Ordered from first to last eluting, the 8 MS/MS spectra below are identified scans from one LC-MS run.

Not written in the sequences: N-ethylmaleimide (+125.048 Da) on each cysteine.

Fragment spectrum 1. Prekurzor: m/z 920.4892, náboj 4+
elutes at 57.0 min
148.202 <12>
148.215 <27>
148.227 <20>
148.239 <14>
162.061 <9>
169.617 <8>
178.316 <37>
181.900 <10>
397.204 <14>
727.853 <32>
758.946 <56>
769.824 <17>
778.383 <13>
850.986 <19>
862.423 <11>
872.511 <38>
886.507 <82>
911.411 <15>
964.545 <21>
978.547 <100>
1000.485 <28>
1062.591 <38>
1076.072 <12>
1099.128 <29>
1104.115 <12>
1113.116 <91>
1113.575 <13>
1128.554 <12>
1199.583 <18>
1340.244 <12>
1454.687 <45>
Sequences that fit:
  RLLRPSVGLPSPATAPSAPSPATPSAAQSTSQSIYSK [highly likely, 90%]
Elemental formula: C160H264N46O53
Theoretical neutral mass: 3677.9377 Da
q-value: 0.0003
Protein: Nineteen complex-related protein 2-domain containing protein (FGENESH: predicted gene_11.168, A0A0K3CRN3)
Species: Rhodotorula toruloides
Precursor neutral mass: 3677.928 Da
Peak identities:
148.202 <12> = ?
148.215 <27> = ?
148.227 <20> = ?
148.239 <14> = ?
162.061 <9> = ?
169.617 <8> = ?
178.316 <37> = ?
181.900 <10> = ?
397.204 <14> = y3+
727.853 <32> = y14++
758.946 <56> = b15++
769.824 <17> = ?
778.383 <13> = y15++
850.986 <19> = b17++
862.423 <11> = y17++
872.511 <38> = ?
886.507 <82> = b18++
911.411 <15> = ?
964.545 <21> = ?
978.547 <100> = b20++
1000.485 <28> = y9+
1062.591 <38> = b22++
1076.072 <12> = ?
1099.128 <29> = ?
1104.115 <12> = b23-H2O++
1113.116 <91> = b23++
1113.575 <13> = ?
1128.554 <12> = y10+
1199.583 <18> = y11+
1340.244 <12> = ?
1454.687 <45> = y14+

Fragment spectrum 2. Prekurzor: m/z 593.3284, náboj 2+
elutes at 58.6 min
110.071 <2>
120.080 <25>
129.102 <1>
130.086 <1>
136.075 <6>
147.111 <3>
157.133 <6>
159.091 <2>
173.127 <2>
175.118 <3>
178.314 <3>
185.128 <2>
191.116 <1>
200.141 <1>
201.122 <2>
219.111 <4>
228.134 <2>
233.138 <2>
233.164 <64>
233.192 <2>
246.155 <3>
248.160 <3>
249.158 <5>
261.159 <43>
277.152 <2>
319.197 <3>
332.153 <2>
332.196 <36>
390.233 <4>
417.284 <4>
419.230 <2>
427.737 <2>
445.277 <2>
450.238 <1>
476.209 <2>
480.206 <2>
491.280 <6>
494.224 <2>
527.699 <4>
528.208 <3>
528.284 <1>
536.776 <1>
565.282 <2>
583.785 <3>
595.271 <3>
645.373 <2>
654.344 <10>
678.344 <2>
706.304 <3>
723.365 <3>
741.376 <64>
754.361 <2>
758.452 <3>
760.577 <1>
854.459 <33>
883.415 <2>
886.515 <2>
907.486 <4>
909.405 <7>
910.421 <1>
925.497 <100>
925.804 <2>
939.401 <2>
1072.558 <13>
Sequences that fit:
  LFAISYTAATK [almost certain, 99%]
Elemental formula: C56H88N12O16
Theoretical neutral mass: 1184.6441 Da
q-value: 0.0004
Precursor neutral mass: 1184.642 Da
Peak identities:
110.071 <2> = ?
120.080 <25> = immonium F
129.102 <1> = y1-H2O+
130.086 <1> = y1-NH3+
136.075 <6> = immonium Y
147.111 <3> = y1+
157.133 <6> = internal-AI-CO
159.091 <2> = ?
173.127 <2> = internal-IS-CO
175.118 <3> = ?
178.314 <3> = ?
185.128 <2> = internal-AI
191.116 <1> = internal-FA-CO
200.141 <1> = ?
201.122 <2> = internal-IS
219.111 <4> = internal-FA
228.134 <2> = ?
233.138 <2> = ?
233.164 <64> = a2+
233.192 <2> = ?
246.155 <3> = ?
248.160 <3> = y2+
249.158 <5> = ?
261.159 <43> = b2+
277.152 <2> = ?
319.197 <3> = y3+
332.153 <2> = ?
332.196 <36> = b3+
390.233 <4> = y4+
417.284 <4> = a4+
419.230 <2> = internal-FAIS
427.737 <2> = y8++
445.277 <2> = b4+
450.238 <1> = ?
476.209 <2> = ?
480.206 <2> = ?
491.280 <6> = y5+
494.224 <2> = ?
527.699 <4> = ?
528.208 <3> = ?
528.284 <1> = ?
536.776 <1> = ?
565.282 <2> = ?
583.785 <3> = ?
595.271 <3> = ?
645.373 <2> = ?
654.344 <10> = y6+
678.344 <2> = ?
706.304 <3> = ?
723.365 <3> = y7-H2O+
741.376 <64> = y7+
754.361 <2> = ?
758.452 <3> = ?
760.577 <1> = ?
854.459 <33> = y8+
883.415 <2> = ?
886.515 <2> = ?
907.486 <4> = y9-H2O+
909.405 <7> = ?
910.421 <1> = ?
925.497 <100> = y9+
925.804 <2> = ?
939.401 <2> = ?
1072.558 <13> = y10+

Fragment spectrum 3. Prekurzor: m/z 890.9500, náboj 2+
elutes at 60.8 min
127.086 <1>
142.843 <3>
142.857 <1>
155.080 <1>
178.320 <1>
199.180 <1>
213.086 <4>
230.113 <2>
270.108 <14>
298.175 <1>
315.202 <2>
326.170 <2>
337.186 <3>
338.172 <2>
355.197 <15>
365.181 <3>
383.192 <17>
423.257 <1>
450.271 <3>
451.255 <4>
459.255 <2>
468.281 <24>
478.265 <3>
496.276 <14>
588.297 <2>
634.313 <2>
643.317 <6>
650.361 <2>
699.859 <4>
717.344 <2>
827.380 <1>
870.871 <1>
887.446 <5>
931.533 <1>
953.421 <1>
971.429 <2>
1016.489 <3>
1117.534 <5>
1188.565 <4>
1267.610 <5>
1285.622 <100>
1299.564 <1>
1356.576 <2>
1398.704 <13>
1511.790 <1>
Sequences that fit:
  GPDILPATEGLEEGSPAK [almost certain, 99%]
Elemental formula: C77H125N19O29
Theoretical neutral mass: 1779.8891 Da
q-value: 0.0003
Precursor neutral mass: 1779.885 Da
Peak identities:
127.086 <1> = a2+
142.843 <3> = ?
142.857 <1> = ?
155.080 <1> = b2+
178.320 <1> = ?
199.180 <1> = ?
213.086 <4> = internal-PD
230.113 <2> = ?
270.108 <14> = b3+
298.175 <1> = y3-NH3+
315.202 <2> = y3+
326.170 <2> = internal-PDI
337.186 <3> = ?
338.172 <2> = ?
355.197 <15> = a4+
365.181 <3> = b4-H2O+
383.192 <17> = b4+
423.257 <1> = ?
450.271 <3> = ?
451.255 <4> = ?
459.255 <2> = y5+
468.281 <24> = a5+
478.265 <3> = b5-H2O+
496.276 <14> = b5+
588.297 <2> = y6+
634.313 <2> = y13-H2O++
643.317 <6> = y13++
650.361 <2> = ?
699.859 <4> = y14++
717.344 <2> = y7+
827.380 <1> = ?
870.871 <1> = ?
887.446 <5> = y9+
931.533 <1> = ?
953.421 <1> = ?
971.429 <2> = ?
1016.489 <3> = y10+
1117.534 <5> = y11+
1188.565 <4> = y12+
1267.610 <5> = y13-H2O+
1285.622 <100> = y13+
1299.564 <1> = ?
1356.576 <2> = ?
1398.704 <13> = y14+
1511.790 <1> = y15+
Likely co-fragmented peptide: QLHSAIPIAPESAGGGGDMSFSTSTPR, 3+, precursor 891.10. Ions: b6+ 650.361, b9+ 931.533, y13+ 1299.564, y14+ 1356.576

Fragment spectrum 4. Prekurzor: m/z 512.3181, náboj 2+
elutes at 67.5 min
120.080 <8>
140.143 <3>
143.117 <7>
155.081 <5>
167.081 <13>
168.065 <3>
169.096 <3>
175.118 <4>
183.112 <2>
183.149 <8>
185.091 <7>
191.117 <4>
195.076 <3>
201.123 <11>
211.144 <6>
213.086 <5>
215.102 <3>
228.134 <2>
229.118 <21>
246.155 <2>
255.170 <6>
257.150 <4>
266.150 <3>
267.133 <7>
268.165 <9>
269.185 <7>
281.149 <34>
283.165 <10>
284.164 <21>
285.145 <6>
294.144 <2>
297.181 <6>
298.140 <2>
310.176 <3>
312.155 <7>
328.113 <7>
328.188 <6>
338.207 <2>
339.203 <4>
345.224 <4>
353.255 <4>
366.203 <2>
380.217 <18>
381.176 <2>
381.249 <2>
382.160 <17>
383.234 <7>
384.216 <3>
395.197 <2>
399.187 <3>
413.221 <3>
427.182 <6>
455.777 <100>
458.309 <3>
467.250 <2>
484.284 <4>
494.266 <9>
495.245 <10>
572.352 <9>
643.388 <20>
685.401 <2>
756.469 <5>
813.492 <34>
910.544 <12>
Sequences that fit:
  LPGLANLVAR [almost certain, 99%]
Elemental formula: C46H82N14O12
Theoretical neutral mass: 1022.6237 Da
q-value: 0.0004
Precursor neutral mass: 1022.622 Da
Peak identities:
120.080 <8> = ?
140.143 <3> = ?
143.117 <7> = ?
155.081 <5> = ?
167.081 <13> = ?
168.065 <3> = ?
169.096 <3> = ?
175.118 <4> = y1+
183.112 <2> = ?
183.149 <8> = a2+
185.091 <7> = ?
191.117 <4> = ?
195.076 <3> = ?
201.123 <11> = ?
211.144 <6> = b2+
213.086 <5> = ?
215.102 <3> = ?
228.134 <2> = ?
229.118 <21> = ?
246.155 <2> = y2+
255.170 <6> = ?
257.150 <4> = ?
266.150 <3> = ?
267.133 <7> = ?
268.165 <9> = b3+
269.185 <7> = ?
281.149 <34> = ?
283.165 <10> = ?
284.164 <21> = ?
285.145 <6> = ?
294.144 <2> = ?
297.181 <6> = ?
298.140 <2> = ?
310.176 <3> = ?
312.155 <7> = ?
328.113 <7> = ?
328.188 <6> = ?
338.207 <2> = ?
339.203 <4> = internal-PGLA
345.224 <4> = y3+
353.255 <4> = a4+
366.203 <2> = ?
380.217 <18> = ?
381.176 <2> = ?
381.249 <2> = b4+
382.160 <17> = ?
383.234 <7> = ?
384.216 <3> = ?
395.197 <2> = ?
399.187 <3> = ?
413.221 <3> = ?
427.182 <6> = ?
455.777 <100> = y9++
458.309 <3> = y4+
467.250 <2> = ?
484.284 <4> = ?
494.266 <9> = ?
495.245 <10> = ?
572.352 <9> = y5+
643.388 <20> = y6+
685.401 <2> = ?
756.469 <5> = y7+
813.492 <34> = y8+
910.544 <12> = y9+

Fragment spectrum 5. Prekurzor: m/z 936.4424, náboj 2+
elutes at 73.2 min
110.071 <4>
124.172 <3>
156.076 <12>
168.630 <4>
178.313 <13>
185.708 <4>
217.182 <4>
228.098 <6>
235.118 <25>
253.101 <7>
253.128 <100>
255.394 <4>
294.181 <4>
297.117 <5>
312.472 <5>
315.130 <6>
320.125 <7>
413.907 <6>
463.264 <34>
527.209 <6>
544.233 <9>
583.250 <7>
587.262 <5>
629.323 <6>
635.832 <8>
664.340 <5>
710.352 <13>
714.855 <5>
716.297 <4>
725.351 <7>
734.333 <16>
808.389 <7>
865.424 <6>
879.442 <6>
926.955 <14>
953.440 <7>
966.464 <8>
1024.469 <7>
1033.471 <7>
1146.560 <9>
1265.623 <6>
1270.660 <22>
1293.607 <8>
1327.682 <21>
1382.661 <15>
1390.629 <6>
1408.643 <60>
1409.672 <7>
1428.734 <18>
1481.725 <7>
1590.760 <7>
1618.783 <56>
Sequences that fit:
  FDGAVSSALANEPGFDFK [highly likely, 90%]
Elemental formula: C85H122N20O28
Theoretical neutral mass: 1870.8737 Da
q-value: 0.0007
Precursor neutral mass: 1870.870 Da
Peak identities:
110.071 <4> = ?
124.172 <3> = ?
156.076 <12> = ?
168.630 <4> = ?
178.313 <13> = ?
185.708 <4> = ?
217.182 <4> = ?
228.098 <6> = ?
235.118 <25> = ?
253.101 <7> = ?
253.128 <100> = ?
255.394 <4> = ?
294.181 <4> = y2+
297.117 <5> = ?
312.472 <5> = ?
315.130 <6> = ?
320.125 <7> = b3+
413.907 <6> = ?
463.264 <34> = ?
527.209 <6> = ?
544.233 <9> = ?
583.250 <7> = ?
587.262 <5> = ?
629.323 <6> = ?
635.832 <8> = ?
664.340 <5> = ?
710.352 <13> = y6+
714.855 <5> = ?
716.297 <4> = ?
725.351 <7> = ?
734.333 <16> = ?
808.389 <7> = ?
865.424 <6> = ?
879.442 <6> = ?
926.955 <14> = ?
953.440 <7> = y8+
966.464 <8> = ?
1024.469 <7> = y9+
1033.471 <7> = ?
1146.560 <9> = ?
1265.623 <6> = ?
1270.660 <22> = ?
1293.607 <8> = ?
1327.682 <21> = ?
1382.661 <15> = y13+
1390.629 <6> = ?
1408.643 <60> = ?
1409.672 <7> = ?
1428.734 <18> = ?
1481.725 <7> = y14+
1590.760 <7> = ?
1618.783 <56> = ?

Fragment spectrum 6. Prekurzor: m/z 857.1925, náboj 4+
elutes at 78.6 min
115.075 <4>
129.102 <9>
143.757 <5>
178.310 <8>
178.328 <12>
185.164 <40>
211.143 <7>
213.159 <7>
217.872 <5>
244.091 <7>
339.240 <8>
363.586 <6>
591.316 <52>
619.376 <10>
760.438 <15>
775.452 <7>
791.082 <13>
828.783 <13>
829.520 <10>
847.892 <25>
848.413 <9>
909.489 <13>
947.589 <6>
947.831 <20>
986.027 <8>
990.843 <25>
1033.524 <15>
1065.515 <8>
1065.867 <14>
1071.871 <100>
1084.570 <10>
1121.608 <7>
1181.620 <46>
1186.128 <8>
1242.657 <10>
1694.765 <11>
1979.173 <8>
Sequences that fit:
  VIDQEDELLEALSHNAEPLKPPPNATSSAALR [highly likely, 90%]
Elemental formula: C148H241N41O52
Theoretical neutral mass: 3424.7474 Da
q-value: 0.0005
Precursor neutral mass: 3424.741 Da
Peak identities:
115.075 <4> = ?
129.102 <9> = ?
143.757 <5> = ?
178.310 <8> = ?
178.328 <12> = ?
185.164 <40> = a2+
211.143 <7> = internal-PL
213.159 <7> = b2+
217.872 <5> = ?
244.091 <7> = internal-DQ
339.240 <8> = internal-PLK
363.586 <6> = ?
591.316 <52> = y12++
619.376 <10> = ?
760.438 <15> = y15++
775.452 <7> = ?
791.082 <13> = y23+++
828.783 <13> = y24+++
829.520 <10> = ?
847.892 <25> = ?
848.413 <9> = ?
909.489 <13> = y26+++
947.589 <6> = ?
947.831 <20> = y27+++
986.027 <8> = y19++
990.843 <25> = y28+++
1033.524 <15> = y29+++
1065.515 <8> = ?
1065.867 <14> = ?
1071.871 <100> = y30+++
1084.570 <10> = y11+
1121.608 <7> = y22++
1181.620 <46> = y12+
1186.128 <8> = y23++
1242.657 <10> = y24++
1694.765 <11> = ?
1979.173 <8> = ?

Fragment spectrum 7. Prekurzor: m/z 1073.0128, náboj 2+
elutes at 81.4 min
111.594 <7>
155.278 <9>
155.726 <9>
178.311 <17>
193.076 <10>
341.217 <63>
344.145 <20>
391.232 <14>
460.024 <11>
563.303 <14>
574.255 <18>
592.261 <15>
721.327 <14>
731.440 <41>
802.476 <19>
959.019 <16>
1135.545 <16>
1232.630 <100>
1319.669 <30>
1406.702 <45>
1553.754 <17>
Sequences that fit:
  DDIFTFSSPMSDAPPPVPPK [highly likely, 90%]
Elemental formula: C98H145N21O31S
Theoretical neutral mass: 2144.0136 Da
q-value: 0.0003
Precursor neutral mass: 2144.011 Da
Peak identities:
111.594 <7> = ?
155.278 <9> = ?
155.726 <9> = ?
178.311 <17> = ?
193.076 <10> = ?
341.217 <63> = y3+
344.145 <20> = b3+
391.232 <14> = internal-PPPV
460.024 <11> = ?
563.303 <14> = ?
574.255 <18> = b5-H2O+
592.261 <15> = b5+
721.327 <14> = b6-H2O+
731.440 <41> = y7+
802.476 <19> = y8+
959.019 <16> = ?
1135.545 <16> = ?
1232.630 <100> = y12+
1319.669 <30> = y13+
1406.702 <45> = y14+
1553.754 <17> = y15+

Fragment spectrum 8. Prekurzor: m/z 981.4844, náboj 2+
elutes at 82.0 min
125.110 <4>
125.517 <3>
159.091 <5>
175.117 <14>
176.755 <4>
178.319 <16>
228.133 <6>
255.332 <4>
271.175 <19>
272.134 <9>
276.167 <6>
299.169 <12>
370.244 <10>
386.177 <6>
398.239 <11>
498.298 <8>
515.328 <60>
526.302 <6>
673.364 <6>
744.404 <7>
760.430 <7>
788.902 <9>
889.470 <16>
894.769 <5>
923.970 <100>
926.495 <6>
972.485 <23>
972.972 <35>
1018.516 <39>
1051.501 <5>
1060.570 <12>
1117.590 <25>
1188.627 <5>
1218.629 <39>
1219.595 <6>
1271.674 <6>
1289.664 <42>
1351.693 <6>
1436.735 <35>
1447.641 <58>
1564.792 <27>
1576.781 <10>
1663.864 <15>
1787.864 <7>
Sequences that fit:
  DRNPQYQWMLDAVGLR [almost certain, 99%]
Elemental formula: C86H132N26O25S
Theoretical neutral mass: 1960.9578 Da
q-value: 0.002
Precursor neutral mass: 1960.954 Da
Peak identities:
125.110 <4> = ?
125.517 <3> = ?
159.091 <5> = immonium W
175.117 <14> = y1+
176.755 <4> = ?
178.319 <16> = ?
228.133 <6> = internal-AVG
255.332 <4> = ?
271.175 <19> = y2-NH3+
272.134 <9> = b2+
276.167 <6> = ?
299.169 <12> = ?
370.244 <10> = ?
386.177 <6> = b3+
398.239 <11> = ?
498.298 <8> = y5-NH3+
515.328 <60> = y5+
526.302 <6> = ?
673.364 <6> = ?
744.404 <7> = ?
760.430 <7> = ?
788.902 <9> = y13++
889.470 <16> = ?
894.769 <5> = ?
923.970 <100> = y15++
926.495 <6> = ?
972.485 <23> = p-H2O++
972.972 <35> = p-NH3++
1018.516 <39> = ?
1051.501 <5> = ?
1060.570 <12> = y9+
1117.590 <25> = ?
1188.627 <5> = y10+
1218.629 <39> = ?
1219.595 <6> = ?
1271.674 <6> = ?
1289.664 <42> = ?
1351.693 <6> = y11+
1436.735 <35> = ?
1447.641 <58> = b11+
1564.792 <27> = ?
1576.781 <10> = y13+
1663.864 <15> = ?
1787.864 <7> = b15+
Likely co-fragmented peptide: GAGIVQFATVEEAQTAITR, 2+, precursor 981.52. Ions: y2+ 276.167, b4+ 299.169, b5+ 398.239, b7+ 673.364, b8+ 744.404, y7+ 760.430, y8+ 889.470, y9+ 1018.516, y10+ 1117.590, y11+ 1218.629, y12+ 1289.664, y13+ 1436.735, y14+ 1564.792, y15+ 1663.864

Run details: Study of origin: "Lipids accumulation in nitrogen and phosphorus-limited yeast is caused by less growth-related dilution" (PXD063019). The study covers Yarrowia lipolytica and Rhodotorula toruloides. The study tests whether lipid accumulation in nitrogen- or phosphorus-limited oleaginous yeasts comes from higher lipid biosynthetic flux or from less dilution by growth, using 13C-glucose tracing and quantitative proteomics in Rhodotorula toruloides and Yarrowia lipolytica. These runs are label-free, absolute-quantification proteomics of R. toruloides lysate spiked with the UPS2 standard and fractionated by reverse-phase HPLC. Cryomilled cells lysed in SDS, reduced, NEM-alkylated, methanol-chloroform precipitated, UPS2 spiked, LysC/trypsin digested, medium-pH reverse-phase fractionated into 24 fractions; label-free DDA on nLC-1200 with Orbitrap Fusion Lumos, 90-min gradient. The sample: strain: IFO0880; material: cells; method: label-free data-dependent acquisition, Orbitrap Fusion Lumos. Cleavage enzyme: trypsin. Dissociation method: HCD.